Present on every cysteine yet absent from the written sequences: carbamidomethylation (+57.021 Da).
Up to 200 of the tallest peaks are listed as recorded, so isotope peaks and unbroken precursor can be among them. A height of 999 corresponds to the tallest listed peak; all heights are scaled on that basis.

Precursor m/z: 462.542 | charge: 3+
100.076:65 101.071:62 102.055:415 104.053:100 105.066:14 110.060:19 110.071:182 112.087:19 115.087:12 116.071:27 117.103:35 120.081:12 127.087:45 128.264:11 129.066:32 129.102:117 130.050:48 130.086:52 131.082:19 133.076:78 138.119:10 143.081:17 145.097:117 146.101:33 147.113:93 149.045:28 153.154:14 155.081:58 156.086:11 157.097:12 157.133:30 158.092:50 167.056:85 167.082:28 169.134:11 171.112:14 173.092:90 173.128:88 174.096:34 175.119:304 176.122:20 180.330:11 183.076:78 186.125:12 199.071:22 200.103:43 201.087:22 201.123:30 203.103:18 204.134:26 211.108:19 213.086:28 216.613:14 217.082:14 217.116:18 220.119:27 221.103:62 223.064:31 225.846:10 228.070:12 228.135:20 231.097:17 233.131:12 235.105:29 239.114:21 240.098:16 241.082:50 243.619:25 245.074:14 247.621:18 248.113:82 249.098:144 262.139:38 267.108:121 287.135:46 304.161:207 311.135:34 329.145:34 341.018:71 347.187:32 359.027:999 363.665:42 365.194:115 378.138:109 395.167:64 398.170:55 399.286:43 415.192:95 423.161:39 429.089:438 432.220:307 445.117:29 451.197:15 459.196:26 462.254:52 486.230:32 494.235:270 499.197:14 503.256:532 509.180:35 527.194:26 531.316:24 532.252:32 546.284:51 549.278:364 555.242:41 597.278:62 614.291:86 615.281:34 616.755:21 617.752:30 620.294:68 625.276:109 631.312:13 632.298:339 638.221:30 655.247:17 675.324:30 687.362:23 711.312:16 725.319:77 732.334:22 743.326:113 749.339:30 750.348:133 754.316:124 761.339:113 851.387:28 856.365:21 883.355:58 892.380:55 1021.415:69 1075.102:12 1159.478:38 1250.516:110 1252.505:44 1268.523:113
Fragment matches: 175.119 y1, 304.161 y2, 432.220 y3, 216.613 y3^2, 503.256 y4, 632.298 y5, 761.339 y6, 892.380 y7, 1021.415 y8, 228.135 b2, 365.194 b3, 494.235 b4, 247.621 b4^2, 625.276 b5, 754.316 b6, 883.355 b7, 158.092 y1-17, 287.135 y2-17, 415.192 y3-17, 486.230 y4-17, 243.619 y4-17^2, 614.291 y5-18, 743.326 y6-18, 1268.523 y10-18, 211.108 b2-17, 347.187 b3-18, 597.278 a5, 311.135 internal EAQ-18, 329.145 internal EAQ, 395.167 internal QHE, 527.194 internal HEME, 101.071 imm. Q, 102.055 imm. E, 104.053 imm. M, 110.071 imm. H, 112.087 imm. R-17, 176.122 y1+i
Best candidate: VQHEMEEAQER
Confidence: 0.99
Formula: C55H88N18O22S
Calculated mass: 1384.6041 Da
Bonds covered: 9 of 10
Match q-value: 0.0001
Measured neutral mass: 1384.604 Da

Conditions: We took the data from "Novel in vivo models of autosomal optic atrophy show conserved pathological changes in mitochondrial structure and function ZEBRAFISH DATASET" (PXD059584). Sample origin: Danio rerio. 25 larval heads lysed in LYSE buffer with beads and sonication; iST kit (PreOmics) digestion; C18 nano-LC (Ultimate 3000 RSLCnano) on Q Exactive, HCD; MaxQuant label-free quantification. Recorded for this sample: material: larval heads. Digestion enzyme: trypsin. Analysis was carried out on Q Exactive. Charge deconvolution was applied to those fragments whose charge was readable.